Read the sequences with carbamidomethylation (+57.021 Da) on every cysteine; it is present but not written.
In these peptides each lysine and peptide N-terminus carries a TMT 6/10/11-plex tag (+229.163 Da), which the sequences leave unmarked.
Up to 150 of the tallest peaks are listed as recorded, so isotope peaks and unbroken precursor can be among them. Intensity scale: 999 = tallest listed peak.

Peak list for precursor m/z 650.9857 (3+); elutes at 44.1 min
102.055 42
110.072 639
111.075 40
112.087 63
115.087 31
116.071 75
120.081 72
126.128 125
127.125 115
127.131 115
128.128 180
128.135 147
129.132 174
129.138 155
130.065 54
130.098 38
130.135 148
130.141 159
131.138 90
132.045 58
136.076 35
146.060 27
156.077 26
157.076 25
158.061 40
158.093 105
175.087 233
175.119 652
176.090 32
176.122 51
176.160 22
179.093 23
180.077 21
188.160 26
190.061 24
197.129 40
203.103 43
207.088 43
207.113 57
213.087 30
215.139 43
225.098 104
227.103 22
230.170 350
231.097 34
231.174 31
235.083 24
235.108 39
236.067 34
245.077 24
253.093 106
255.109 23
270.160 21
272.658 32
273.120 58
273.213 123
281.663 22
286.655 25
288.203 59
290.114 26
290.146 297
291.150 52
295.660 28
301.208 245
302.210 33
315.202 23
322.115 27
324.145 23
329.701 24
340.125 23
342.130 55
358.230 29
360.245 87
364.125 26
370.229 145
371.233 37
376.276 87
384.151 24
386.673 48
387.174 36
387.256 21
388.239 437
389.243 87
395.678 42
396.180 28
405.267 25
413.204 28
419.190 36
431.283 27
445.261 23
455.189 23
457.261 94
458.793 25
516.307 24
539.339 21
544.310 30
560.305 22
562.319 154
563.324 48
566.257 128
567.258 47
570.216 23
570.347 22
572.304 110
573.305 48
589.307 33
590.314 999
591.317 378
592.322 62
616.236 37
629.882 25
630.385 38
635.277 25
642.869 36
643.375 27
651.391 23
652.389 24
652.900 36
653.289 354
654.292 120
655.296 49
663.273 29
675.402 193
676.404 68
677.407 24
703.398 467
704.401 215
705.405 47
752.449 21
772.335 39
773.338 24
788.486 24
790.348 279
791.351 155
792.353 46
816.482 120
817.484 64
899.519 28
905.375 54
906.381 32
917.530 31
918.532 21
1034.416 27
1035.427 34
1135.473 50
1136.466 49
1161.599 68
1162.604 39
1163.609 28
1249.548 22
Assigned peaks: 102.055 (immonium E) | 110.072 (immonium H) | 111.075 (immonium H iso1) | 112.087 (immonium R-NH3) | 120.081 (immonium F) | 126.128 (tag reporter) | 127.125 (tag reporter) | 127.131 (tag reporter) | 128.128 (tag reporter) | 128.135 (tag reporter) | 129.132 (tag reporter) | 129.138 (tag reporter) | 130.135 (tag reporter) | 130.141 (tag reporter) | 131.138 (tag reporter) | 158.093 (y1-NH3) | 175.119 (y1) | 176.122 (y1 iso1) | 197.129 (int(LT-H2O)) | 203.103 (int(TE-CO)) | 207.088 (int(HS-H2O)) | 207.113 (int(SF-CO)) | 213.087 (int(TE-H2O)) | 215.139 (int(LT)) | 225.098 (int(HS)) | 230.170 (cleaved tag) | 231.097 (int(TE)) | 231.174 (cleaved tag iso1) | 235.108 (int(SF)) | 245.077 (int(ED)) | 253.093 (int(DH)) | 273.120 (y2-NH3) | 273.213 (a1) | 290.114 (int(SW(ox))) | 290.146 (y2) | 291.150 (y2 iso1) | 301.208 (b1) | 302.210 (b1 iso1) | 322.115 (int(DHS-H2O)) | 340.125 (int(DHS)) | 360.245 (a2) | 370.229 (b2-H2O) | 371.233 (b2-H2O iso1) | 386.673 (y6-H2O++) | 387.174 (y6-H2O++ iso1) | 388.239 (b2) | 389.243 (b2 iso1) | 395.678 (y6++) | 396.180 (y6++ iso1) | 419.190 (y3) | 562.319 (a3) | 563.324 (a3 iso1) | 566.257 (y4) | 567.258 (y4 iso1) | 572.304 (b3-H2O) | 573.305 (b3-H2O iso1) | 590.314 (b3) | 591.317 (b3 iso1) | 592.322 (b3 iso2) | 635.277 (y5-H2O) | 653.289 (y5) | 654.292 (y5 iso1) | 655.296 (y5 iso2) | 675.402 (a4) | 676.404 (a4 iso1) | 677.407 (a4 iso2) | 703.398 (b4) | 704.401 (b4 iso1) | 705.405 (b4 iso2) | 772.335 (y6-H2O) | 773.338 (y6-H2O iso1) | 788.486 (a5) | 790.348 (y6) | 791.351 (y6 iso1) | 792.353 (y6 iso2) | 816.482 (b5) | 817.484 (b5 iso1) | 899.519 (b6-H2O) | 905.375 (y7) | 906.381 (y7 iso1) | 917.530 (b6) | 918.532 (b6 iso1) | 1034.416 (y8) | 1035.427 (y8 iso1) | 1135.473 (y9) | 1136.466 (y9 iso1) | 1161.599 (b8) | 1162.604 (b8 iso1) | 1163.609 (b8 iso2)
Top hit: ASW(ox)ILTEDHSFEDR
Estimated confidence: probable, 90%
Modifications: oxidation on W3 | Molecular formula: C83[13C]4H128N21[15N]O29 | Calculated monoisotopic mass: 1949.9322 Da | Cleavages seen: 13 of 13 | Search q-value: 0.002 | Protein's organism: Mus musculus | Neutral mass: 1949.935 Da | Order taken from the database: none

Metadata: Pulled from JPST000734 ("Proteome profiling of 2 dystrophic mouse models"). The analysed material came from Mus musculus. The sample: strain: C57BL/6 background; material: tibialis anterior muscle; health: mixed: healthy and Duchenne muscular dystrophy models; time: 16 weeks of age; multiplexed genotypes: wild type, mdx, mdx52 (3 mice each); fraction: IEF fraction 32. The proteins had been digested by trypsin. Instrument: Q Exactive, HCD.